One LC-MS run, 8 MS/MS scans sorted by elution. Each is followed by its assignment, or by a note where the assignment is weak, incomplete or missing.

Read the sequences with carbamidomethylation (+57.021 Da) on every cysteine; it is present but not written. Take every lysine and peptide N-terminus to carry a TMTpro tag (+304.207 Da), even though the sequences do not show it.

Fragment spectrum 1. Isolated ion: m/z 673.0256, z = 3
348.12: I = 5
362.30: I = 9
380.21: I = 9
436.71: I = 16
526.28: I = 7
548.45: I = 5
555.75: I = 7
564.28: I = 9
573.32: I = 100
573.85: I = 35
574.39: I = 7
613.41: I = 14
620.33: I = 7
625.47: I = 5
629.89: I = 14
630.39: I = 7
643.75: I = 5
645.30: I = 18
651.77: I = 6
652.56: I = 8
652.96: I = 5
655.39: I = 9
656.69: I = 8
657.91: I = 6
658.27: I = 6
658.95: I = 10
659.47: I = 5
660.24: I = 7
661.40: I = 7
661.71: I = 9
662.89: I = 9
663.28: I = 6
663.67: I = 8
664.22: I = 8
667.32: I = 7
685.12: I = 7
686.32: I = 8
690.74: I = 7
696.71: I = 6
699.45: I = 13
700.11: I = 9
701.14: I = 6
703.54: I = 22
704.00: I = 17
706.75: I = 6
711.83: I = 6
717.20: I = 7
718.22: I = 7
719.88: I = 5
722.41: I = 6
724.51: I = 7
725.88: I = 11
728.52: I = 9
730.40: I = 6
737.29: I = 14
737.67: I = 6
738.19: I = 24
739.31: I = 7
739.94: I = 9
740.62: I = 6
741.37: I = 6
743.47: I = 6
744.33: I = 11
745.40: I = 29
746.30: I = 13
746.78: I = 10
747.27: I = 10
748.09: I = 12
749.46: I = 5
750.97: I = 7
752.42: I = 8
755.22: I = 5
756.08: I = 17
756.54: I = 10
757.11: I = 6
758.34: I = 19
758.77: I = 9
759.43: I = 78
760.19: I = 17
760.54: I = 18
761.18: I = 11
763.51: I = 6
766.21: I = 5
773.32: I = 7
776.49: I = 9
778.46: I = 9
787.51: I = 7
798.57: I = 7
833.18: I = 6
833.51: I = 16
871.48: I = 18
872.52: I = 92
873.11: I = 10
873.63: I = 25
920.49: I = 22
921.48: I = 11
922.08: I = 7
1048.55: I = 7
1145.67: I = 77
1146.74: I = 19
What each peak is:
| m/z | ion |
|---|---|
| 526.28 | y4 |
| 613.41 | y5 |
| 776.49 | y6 |
| 833.51 | y7 |
| 920.49 | y8 |
| 1048.55 | y9 |
| 1145.67 | y10 |
| 573.32 | y10²⁺ |
| 629.89 | y11²⁺ |
| 362.30 | b1 |
| 645.30 | b3 |
| 759.43 | b4 |
| 872.52 | b5 |
| 871.48 | b13²⁺ |
| 922.08 | b14²⁺ |
| 921.48 | y8 iso1 |
| 1146.74 | y10 iso1 |
Peptide candidates:
  GPWNLPQSGYSHLTR - near certain, 99%
Species: Macaca mulatta
Observed mass: 2016.055 Da
Residues the ladder does not order: P2-W3, H12-L13

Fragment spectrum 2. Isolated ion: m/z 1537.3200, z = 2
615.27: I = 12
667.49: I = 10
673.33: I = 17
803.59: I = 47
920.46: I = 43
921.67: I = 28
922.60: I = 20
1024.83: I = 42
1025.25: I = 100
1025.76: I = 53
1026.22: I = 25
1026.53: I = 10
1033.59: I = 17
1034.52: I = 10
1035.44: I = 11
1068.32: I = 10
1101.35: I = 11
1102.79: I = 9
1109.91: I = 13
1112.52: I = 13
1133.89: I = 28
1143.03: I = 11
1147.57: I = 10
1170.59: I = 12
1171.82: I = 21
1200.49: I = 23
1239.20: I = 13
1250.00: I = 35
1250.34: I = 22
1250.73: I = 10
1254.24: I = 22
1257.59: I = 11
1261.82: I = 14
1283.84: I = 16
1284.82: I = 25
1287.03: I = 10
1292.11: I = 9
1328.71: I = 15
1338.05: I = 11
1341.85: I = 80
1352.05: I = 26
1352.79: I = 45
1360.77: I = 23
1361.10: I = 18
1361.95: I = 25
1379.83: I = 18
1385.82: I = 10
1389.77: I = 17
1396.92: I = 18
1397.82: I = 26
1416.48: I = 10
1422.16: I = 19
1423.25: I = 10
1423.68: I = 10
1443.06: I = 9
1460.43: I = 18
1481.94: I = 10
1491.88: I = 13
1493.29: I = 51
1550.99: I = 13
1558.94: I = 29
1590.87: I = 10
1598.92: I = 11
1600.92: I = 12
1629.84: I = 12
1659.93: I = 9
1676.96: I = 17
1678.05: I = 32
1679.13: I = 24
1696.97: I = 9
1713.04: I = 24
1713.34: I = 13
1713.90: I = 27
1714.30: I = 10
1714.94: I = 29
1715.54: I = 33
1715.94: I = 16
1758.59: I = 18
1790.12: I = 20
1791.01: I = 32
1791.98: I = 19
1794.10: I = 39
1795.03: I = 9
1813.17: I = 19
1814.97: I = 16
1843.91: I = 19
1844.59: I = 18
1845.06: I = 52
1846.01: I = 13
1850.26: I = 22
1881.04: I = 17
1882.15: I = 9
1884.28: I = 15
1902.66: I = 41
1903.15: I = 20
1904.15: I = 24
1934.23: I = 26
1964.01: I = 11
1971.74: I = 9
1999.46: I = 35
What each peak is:
| m/z | ion |
|---|---|
| 803.59 | y4 |
| 1261.82 | y8 |
| 1360.77 | y9 |
| 1590.87 | y11 |
| 1678.05 | y12 |
| 1791.01 | y13 |
| 1328.71 | y20²⁺ |
| 920.46 | b5 |
| 1033.59 | b6 |
| 1170.59 | b7 |
| 1283.84 | b8 |
| 1396.92 | b9 |
| 1598.92 | b11 |
| 1713.90 | b12 |
| 1813.17 | b13 |
| 1659.93 | y12-H2O |
| 1379.83 | b9-NH3 |
| 1696.97 | b12-NH3 |
| 1034.52 | b6 iso1 |
| 1679.13 | y12 iso1 |
| 1791.98 | y13 iso1 |
Peptide candidates:
  LQCVDLHIISN[Deamidated]DVCAQVHSQK - likely, 70%
  LQCVDLHIISNDVCAQVHSQK via the M+1 peak - long shot, 20%
A deamidated peptide is hard to tell from a heavier isotope of the unmodified one.
Observed mass: 3072.625 Da

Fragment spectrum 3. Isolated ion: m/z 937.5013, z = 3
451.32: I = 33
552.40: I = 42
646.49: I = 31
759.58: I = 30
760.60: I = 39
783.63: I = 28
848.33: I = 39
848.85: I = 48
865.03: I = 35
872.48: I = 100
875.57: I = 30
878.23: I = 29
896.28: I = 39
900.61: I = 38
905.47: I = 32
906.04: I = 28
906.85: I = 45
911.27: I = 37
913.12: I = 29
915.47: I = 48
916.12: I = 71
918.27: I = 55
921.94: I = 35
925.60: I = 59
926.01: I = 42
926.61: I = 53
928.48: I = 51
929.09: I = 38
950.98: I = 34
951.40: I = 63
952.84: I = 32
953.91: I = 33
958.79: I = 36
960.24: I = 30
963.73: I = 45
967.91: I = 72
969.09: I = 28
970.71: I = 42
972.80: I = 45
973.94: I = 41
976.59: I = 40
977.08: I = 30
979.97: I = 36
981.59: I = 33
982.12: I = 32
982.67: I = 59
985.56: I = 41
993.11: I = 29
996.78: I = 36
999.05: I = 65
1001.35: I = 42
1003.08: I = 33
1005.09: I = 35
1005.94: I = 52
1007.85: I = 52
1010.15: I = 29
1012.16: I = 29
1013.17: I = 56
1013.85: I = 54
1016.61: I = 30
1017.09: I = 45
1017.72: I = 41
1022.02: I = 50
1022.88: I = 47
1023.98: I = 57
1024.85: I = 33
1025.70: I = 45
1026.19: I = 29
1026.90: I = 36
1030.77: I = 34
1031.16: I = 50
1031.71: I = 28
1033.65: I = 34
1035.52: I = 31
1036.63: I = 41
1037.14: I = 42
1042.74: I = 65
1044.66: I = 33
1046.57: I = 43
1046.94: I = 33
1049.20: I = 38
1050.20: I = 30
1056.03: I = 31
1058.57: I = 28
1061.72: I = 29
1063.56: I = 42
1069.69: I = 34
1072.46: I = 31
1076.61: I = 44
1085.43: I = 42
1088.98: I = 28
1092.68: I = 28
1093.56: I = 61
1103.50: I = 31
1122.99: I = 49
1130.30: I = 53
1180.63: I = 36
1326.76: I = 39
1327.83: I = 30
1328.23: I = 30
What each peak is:
| m/z | ion |
|---|---|
| 451.32 | y1 |
| 552.40 | y2 |
| 875.57 | y5 |
| 976.59 | y6 |
| 1026.19 | y16²⁺ |
| 646.49 | b3 |
| 759.58 | b4 |
| 967.91 | b15²⁺ |
| 996.78 | b16²⁺ |
Peptide candidates:
  DLLLTSSYLSDSSFTGEHTK via the M+1 peak - toss-up, 40%
Observed mass: 2809.482 Da (M+1 peak)

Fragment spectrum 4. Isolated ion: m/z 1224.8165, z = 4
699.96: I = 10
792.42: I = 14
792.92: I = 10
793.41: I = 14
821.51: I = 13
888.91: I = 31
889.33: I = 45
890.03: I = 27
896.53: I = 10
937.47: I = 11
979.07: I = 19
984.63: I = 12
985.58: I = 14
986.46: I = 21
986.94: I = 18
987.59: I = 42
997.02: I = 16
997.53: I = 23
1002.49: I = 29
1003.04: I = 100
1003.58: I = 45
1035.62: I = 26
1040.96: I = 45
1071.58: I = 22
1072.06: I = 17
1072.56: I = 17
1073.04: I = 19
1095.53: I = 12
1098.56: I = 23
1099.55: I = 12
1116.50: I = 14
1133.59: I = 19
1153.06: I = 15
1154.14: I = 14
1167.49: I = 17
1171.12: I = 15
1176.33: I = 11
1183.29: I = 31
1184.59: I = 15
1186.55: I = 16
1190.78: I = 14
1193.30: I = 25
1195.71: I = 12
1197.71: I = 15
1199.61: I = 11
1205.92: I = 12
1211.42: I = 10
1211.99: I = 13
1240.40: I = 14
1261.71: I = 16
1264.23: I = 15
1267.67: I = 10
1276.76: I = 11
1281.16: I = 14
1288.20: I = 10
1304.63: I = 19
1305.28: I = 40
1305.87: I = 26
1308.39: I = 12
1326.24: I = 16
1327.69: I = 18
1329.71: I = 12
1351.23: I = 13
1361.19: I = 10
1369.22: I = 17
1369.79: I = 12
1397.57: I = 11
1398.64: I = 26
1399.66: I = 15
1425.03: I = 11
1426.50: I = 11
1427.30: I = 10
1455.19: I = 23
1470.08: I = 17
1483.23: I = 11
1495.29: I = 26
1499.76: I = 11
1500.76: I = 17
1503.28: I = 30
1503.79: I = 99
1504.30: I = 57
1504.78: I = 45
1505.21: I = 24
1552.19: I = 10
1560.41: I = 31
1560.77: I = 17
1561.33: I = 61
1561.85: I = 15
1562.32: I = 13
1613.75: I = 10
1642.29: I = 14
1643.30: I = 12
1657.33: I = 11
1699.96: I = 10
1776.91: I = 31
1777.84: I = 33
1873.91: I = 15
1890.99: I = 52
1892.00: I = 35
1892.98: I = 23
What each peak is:
| m/z | ion |
|---|---|
| 896.53 | y5 |
| 1304.63 | y19²⁺ |
| 1455.19 | y22²⁺ |
| 1503.79 | y23²⁺ |
| 1003.04 | y23³⁺ |
| 1560.77 | y24²⁺ |
| 1040.96 | y24³⁺ |
| 1642.29 | y25²⁺ |
| 821.51 | b4 |
| 984.63 | b5 |
| 1098.56 | b6 |
| 1199.61 | b7 |
| 1327.69 | b8 |
| 1398.64 | b9 |
| 1499.76 | b10 |
| 1613.75 | b11 |
| 1776.91 | b12 |
| 1890.99 | b13 |
| 1657.33 | b26²⁺ |
| 1873.91 | b13-NH3 |
| 1369.22 | y20²⁺ or b21-H2O²⁺ |
| 1099.55 | b6 iso1 |
| 1399.66 | b9 iso1 |
| 1777.84 | b12 iso1 |
| 1892.00 | b13 iso1 |
Peptide candidates:
  WESNYNTQATNYNPGDQ[Deamidated]STDYGIFQINSHYWCNNGK - toss-up, 45%
  WESNYNTQATNYNPGDQSTDYGIFQ[Deamidated]INSHYWCNNGK - long shot, 15%
  WESNYNTQATNYNPGDQSTDYGIFQIN[Deamidated]SHYWCNNGK - long shot, 15%
  WESNYNTQATNYNPGDQSTDYGIFQINSHYWCNNGK via the M+1 peak - long shot, 10%
Species: Macaca mulatta
Observed mass: 4895.237 Da

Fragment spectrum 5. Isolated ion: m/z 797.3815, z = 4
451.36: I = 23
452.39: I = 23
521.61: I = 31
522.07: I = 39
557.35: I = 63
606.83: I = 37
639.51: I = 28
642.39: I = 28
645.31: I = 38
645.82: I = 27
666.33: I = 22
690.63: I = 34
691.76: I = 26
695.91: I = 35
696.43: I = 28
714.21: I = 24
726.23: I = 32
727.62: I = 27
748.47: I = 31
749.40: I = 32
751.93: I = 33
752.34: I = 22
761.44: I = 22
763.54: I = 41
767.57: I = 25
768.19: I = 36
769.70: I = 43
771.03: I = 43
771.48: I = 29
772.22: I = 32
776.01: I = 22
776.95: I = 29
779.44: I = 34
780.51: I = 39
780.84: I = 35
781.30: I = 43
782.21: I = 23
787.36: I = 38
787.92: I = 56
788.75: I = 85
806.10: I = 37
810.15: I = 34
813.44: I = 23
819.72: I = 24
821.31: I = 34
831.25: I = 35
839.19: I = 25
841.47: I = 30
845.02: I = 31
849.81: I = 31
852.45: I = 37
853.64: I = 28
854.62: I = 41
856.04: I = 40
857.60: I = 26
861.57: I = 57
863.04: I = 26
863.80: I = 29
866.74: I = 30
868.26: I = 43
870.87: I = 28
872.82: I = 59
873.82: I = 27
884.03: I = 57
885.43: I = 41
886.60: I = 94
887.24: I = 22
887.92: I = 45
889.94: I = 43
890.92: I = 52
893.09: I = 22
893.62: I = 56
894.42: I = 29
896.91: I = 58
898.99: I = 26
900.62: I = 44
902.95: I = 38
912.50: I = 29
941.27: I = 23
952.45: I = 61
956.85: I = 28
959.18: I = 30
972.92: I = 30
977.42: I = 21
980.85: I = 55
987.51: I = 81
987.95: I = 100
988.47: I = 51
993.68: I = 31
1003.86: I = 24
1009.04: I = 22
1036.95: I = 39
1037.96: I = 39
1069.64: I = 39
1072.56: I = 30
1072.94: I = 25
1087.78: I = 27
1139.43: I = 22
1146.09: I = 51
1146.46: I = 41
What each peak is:
| m/z | ion |
|---|---|
| 666.33 | y6 |
| 813.44 | y7 |
| 886.60 | y15²⁺ |
| 987.51 | y17²⁺ |
| 1036.95 | y18²⁺ |
| 1072.56 | y19²⁺ |
| 1146.09 | y20²⁺ |
| 748.47 | b4 |
| 893.09 | b13-H2O²⁺ |
Peptide candidates:
  MPNTFM[Oxidation]AVAMDLCDRDSPFGSIHPR via the M+1 peak - very likely, 85%
Observed mass: 3185.497 Da (M+1 peak)
Residues the ladder does not order: M1-T4, A9-M10, D11-P18, G20-R25

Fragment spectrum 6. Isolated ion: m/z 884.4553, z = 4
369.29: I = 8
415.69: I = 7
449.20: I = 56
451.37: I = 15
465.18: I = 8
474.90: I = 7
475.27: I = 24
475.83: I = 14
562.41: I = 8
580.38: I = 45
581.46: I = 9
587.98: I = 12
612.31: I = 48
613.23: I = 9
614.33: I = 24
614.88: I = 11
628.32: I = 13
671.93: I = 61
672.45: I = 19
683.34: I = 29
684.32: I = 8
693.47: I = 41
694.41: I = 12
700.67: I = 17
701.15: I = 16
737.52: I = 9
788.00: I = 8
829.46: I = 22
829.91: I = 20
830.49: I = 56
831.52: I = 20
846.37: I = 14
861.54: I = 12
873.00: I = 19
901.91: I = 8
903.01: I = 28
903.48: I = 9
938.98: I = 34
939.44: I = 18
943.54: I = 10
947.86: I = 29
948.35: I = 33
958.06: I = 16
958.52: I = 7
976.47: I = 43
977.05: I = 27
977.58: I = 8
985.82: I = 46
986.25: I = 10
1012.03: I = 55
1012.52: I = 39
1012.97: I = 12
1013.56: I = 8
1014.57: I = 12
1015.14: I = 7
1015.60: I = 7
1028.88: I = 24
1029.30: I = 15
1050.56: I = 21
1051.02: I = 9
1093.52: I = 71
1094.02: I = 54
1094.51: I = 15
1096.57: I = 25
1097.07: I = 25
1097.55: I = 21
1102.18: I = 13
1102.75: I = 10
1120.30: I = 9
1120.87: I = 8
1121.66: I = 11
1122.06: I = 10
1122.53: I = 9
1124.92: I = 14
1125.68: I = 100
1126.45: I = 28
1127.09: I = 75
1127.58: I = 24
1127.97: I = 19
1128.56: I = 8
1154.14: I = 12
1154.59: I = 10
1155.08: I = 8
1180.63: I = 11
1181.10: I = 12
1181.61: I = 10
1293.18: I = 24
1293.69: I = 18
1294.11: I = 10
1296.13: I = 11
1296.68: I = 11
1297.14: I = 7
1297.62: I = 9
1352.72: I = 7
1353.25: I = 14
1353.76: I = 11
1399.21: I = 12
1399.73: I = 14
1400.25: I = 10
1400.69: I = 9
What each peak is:
| m/z | ion |
|---|---|
| 451.37 | y1 |
| 580.38 | y2 |
| 693.47 | y3 |
| 830.49 | y4 |
| 415.69 | y4²⁺ |
| 943.54 | y5 |
| 1014.57 | y6 |
| 938.98 | y14²⁺ |
| 1096.57 | y16²⁺ |
| 1154.14 | y17²⁺ |
| 1293.18 | y19²⁺ |
| 1399.21 | y21²⁺ |
| 737.52 | b1 |
| 369.29 | b1²⁺ |
| 475.27 | b3²⁺ |
| 614.33 | b5²⁺ |
| 671.93 | b6²⁺ |
| 829.46 | b8²⁺ |
| 873.00 | b9²⁺ |
| 901.91 | b10²⁺ |
| 958.06 | b11²⁺ |
| 1015.14 | b12²⁺ |
| 1050.56 | b13²⁺ |
| 1180.63 | b15²⁺ |
| 1296.13 | b17²⁺ |
| 1352.72 | b18²⁺ |
| 985.82 | b20³⁺ |
| 562.41 | y2-H2O |
| 581.46 | y2 iso1 |
| 694.41 | y3 iso1 |
| 831.52 | y4 iso1 |
Peptide candidates:
  KPDYDDWESGLNAMECALHLEK via the M+1 peak - very likely, 85%
Observed mass: 3533.792 Da (M+1 peak)
Residues the ladder does not order: P2-D3, Y4-D5, W7-E8, M14-E15

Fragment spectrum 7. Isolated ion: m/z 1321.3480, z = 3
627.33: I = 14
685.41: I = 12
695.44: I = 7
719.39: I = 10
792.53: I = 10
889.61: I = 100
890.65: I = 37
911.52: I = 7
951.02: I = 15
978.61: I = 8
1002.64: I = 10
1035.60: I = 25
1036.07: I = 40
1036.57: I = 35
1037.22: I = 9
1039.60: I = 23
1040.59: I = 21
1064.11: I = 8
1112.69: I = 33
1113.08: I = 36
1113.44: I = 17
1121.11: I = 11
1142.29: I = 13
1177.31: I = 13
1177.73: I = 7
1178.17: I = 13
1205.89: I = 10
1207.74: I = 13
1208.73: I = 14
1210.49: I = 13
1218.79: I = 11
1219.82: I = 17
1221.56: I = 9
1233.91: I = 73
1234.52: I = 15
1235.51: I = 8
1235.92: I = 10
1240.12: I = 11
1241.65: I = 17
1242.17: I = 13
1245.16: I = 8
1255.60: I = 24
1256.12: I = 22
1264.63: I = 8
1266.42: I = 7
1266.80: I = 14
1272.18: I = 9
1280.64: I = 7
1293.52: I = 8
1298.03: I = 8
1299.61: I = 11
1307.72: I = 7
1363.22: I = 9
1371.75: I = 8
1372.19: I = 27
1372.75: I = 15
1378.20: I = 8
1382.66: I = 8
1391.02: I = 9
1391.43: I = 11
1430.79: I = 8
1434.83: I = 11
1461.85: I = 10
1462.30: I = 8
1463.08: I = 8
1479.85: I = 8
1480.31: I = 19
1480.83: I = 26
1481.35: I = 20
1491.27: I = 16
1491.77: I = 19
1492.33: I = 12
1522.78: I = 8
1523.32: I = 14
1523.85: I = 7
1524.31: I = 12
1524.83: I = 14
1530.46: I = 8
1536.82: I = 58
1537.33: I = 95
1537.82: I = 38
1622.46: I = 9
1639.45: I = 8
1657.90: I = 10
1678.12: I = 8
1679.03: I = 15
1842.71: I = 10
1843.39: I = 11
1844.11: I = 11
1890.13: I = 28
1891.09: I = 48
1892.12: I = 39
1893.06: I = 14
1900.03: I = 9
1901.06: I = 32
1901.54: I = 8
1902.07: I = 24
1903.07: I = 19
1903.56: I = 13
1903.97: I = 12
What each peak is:
| m/z | ion |
|---|---|
| 695.44 | y3 |
| 792.53 | y4 |
| 889.61 | y5 |
| 1002.64 | y6 |
| 1219.82 | y8 |
| 1479.85 | y10 |
| 1622.46 | y22²⁺ |
| 719.39 | b4 |
| 1121.11 | b14²⁺ |
| 1177.73 | b15²⁺ |
| 1242.17 | b16²⁺ |
| 1307.72 | b17²⁺ |
| 1372.19 | b18²⁺ |
| 1480.83 | b20²⁺ |
| 1537.33 | b21²⁺ |
| 1266.42 | b25³⁺ |
| 1461.85 | y10-H2O |
| 1363.22 | b18-H2O²⁺ |
| 1890.13 | b25-H2O²⁺ |
| 890.65 | y5 iso1 |
Peptide candidates:
  N[Deamidated]SPDTNKYEGWPELLEMEGCLPPKPF - likely, 80%
Observed mass: 3961.022 Da

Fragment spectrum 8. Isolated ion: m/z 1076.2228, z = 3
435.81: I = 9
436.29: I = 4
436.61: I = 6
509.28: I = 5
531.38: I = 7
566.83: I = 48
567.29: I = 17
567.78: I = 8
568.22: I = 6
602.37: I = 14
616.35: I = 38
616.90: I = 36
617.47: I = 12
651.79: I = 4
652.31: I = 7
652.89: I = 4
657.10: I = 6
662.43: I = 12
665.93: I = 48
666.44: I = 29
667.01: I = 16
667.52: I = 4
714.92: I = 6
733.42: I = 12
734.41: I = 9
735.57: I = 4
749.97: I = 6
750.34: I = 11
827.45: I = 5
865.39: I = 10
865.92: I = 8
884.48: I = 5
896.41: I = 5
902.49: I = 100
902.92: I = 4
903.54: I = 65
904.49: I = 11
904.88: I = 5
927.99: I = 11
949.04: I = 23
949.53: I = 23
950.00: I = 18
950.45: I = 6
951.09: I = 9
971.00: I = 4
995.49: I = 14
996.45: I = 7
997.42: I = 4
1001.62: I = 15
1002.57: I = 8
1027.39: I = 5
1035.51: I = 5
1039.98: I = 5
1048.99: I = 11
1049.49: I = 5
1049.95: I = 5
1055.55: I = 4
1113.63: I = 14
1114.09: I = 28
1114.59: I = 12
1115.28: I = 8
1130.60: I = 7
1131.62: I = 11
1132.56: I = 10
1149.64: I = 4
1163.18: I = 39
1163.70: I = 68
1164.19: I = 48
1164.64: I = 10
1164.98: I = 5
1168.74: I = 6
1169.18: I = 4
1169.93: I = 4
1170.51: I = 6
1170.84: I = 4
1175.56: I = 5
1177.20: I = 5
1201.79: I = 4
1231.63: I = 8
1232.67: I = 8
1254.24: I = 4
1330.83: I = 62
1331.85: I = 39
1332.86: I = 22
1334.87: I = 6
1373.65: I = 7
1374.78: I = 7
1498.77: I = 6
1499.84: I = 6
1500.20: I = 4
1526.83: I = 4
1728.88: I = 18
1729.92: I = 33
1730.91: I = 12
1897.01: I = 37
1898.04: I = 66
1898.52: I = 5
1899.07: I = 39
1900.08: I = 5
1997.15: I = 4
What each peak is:
| m/z | ion |
|---|---|
| 902.49 | y8 |
| 1001.62 | y9 |
| 1130.60 | y10 |
| 1373.65 | y12 |
| 1728.88 | y15 |
| 865.39 | y15²⁺ |
| 1897.01 | y17 |
| 949.04 | y17²⁺ |
| 531.38 | b2 |
| 662.43 | b3 |
| 733.42 | b4 |
| 435.81 | b5²⁺ |
| 566.83 | b7²⁺ |
| 1231.63 | b8 |
| 616.35 | b8²⁺ |
| 1330.83 | b9 |
| 665.93 | b9²⁺ |
| 1498.77 | b11 |
| 750.34 | b11²⁺ |
| 927.99 | b14²⁺ |
| 1048.99 | b16²⁺ |
| 1163.18 | b18²⁺ |
| 1526.83 | b25²⁺ |
| 884.48 | y8-H2O |
| 1113.63 | b17²⁺ or y10-NH3 |
| 1002.57 | y9 iso1 |
| 1232.67 | b8 iso1 |
| 1331.85 | b9 iso1 |
| 1374.78 | y12 iso1 |
| 1499.84 | b11 iso1 |
Peptide candidates:
  LLMAHFDVVPAPEEGWEVPPFSGLER - near certain, 99%
Observed mass: 3225.647 Da
Residues the ladder does not order: L1-L2, F6-D7, P10-A11, P12-E14, G15-W16, P19-E25

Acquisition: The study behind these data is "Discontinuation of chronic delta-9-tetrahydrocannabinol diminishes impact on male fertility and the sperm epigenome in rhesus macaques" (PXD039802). Sample species: Macaca mulatta. Adult male rhesus macaques consumed daily THC edibles with stepwise dose increases, then stopped THC; each animal served as its own control. Seminal fluid was sampled before THC, at moderate and heavy THC doses, and after discontinuation, and compared by TMT quantitative proteomics. Peptides were produced with trypsin as the protease. Spectrometer: Orbitrap Fusion. Fragments were measured at unit resolution, so match them within 0.5 m/z.